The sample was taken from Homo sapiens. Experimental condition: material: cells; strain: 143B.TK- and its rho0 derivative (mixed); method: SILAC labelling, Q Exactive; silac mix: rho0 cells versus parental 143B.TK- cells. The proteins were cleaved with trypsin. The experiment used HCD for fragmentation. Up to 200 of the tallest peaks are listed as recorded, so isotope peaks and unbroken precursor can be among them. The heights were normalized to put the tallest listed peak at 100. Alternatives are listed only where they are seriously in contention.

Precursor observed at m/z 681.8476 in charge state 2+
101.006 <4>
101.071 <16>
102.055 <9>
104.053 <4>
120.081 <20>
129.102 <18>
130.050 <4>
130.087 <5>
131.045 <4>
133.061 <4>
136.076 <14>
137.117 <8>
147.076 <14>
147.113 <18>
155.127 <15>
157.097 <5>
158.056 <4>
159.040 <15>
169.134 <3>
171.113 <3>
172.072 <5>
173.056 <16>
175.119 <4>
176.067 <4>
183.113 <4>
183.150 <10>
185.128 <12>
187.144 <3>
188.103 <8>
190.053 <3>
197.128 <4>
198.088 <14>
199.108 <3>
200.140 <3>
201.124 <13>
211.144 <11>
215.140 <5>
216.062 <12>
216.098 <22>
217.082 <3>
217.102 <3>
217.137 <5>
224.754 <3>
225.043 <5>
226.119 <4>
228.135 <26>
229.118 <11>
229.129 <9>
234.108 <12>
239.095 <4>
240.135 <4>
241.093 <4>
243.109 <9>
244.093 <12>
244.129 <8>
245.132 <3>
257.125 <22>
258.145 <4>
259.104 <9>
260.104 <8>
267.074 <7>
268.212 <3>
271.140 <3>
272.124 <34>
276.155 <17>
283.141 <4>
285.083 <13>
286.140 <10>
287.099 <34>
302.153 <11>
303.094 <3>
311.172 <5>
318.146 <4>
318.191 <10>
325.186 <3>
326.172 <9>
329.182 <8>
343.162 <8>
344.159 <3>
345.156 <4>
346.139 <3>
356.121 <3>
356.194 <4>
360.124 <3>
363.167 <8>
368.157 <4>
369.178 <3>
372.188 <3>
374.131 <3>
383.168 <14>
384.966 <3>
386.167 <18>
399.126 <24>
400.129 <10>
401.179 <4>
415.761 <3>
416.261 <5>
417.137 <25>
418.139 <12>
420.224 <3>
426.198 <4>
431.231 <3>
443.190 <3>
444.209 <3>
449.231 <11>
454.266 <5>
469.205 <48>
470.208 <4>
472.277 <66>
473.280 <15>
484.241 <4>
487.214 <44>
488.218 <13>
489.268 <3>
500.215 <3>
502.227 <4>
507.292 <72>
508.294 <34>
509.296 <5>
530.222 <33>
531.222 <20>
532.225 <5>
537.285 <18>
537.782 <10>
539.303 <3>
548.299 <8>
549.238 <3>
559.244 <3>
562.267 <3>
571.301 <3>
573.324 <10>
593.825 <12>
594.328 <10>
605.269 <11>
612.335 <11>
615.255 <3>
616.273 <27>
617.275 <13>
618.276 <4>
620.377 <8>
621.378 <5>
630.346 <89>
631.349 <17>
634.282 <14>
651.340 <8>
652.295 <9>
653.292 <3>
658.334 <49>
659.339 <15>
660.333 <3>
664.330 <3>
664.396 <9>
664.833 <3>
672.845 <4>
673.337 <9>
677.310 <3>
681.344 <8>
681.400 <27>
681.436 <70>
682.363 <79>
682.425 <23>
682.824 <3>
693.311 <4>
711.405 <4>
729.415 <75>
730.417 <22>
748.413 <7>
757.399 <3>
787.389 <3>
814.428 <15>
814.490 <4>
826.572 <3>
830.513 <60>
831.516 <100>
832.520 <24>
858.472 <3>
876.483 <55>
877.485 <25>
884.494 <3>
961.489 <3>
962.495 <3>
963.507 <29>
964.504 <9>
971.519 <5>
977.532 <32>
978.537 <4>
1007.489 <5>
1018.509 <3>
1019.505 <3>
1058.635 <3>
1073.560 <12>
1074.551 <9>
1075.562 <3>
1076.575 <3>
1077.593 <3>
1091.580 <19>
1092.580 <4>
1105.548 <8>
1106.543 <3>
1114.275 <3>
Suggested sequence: (+43.01)-DINTFVGTPVEK - confident, 99%
Modifications: carbamylation on the N-terminus; Formula: C60H95N15O21; Calculated monoisotopic mass: 1361.6827 Da; Intensity explained: 42%; Species: Homo sapiens
Labelled peaks: E immonium 102.06, F immonium 120.08, y1-H2O+ 129.10, y1-NH3+ 130.09, a1+ 131.05, y1+ 147.11, int VG 157.10, b1+ 159.04, int PV-CO 169.13, int TP-CO 171.11, int NT-CO 188.10, int PV 197.13, int NT-H2O 198.09, int TP 199.11, int IN-CO 200.14, int VE-CO 201.12, int NT 216.10, int NT M+1 217.10, int IN 228.14, int VE 229.12, a2+ 244.13, a2+ M+1 245.13, y2-H2O+ 258.15, b2+ 272.12, y2+ 276.16, int INT-H2O 311.17, int PVE 326.17, int INT 329.18, int NTF-H2O 345.16, int NTF 363.17, b3-H2O+ 368.16, b3+ 386.17, y4-H2O+ 454.27, b4-H2O+ 469.21, b4-H2O+ M+1 470.21, y4+ 472.28, y4+ M+1 473.28, b4+ 487.21, b4+ M+1 488.22, y9++ 489.27, y10-H2O++ 537.29, y10-H2O++ M+1 537.78, y5+ 573.32, y11-H2O++ 593.83, y11-H2O++ M+1 594.33, y6-H2O+ 612.34, b5-H2O+ 616.27, b5-H2O+ M+1 617.28, b5-H2O+ M+2 618.28, y6+ 630.35, y6+ M+1 631.35, b5+ 634.28, prec-H2O++ 672.85, prec-NH3++ 673.34, y7-H2O+ 711.41, y7+ 729.42, y7+ M+1 730.42, y8-H2O+ 858.47, y8+ 876.48, y8+ M+1 877.49, y9+ 977.53, y9+ M+1 978.54, y10-H2O+ 1073.56, y10+ 1091.58, y10+ M+1 1092.58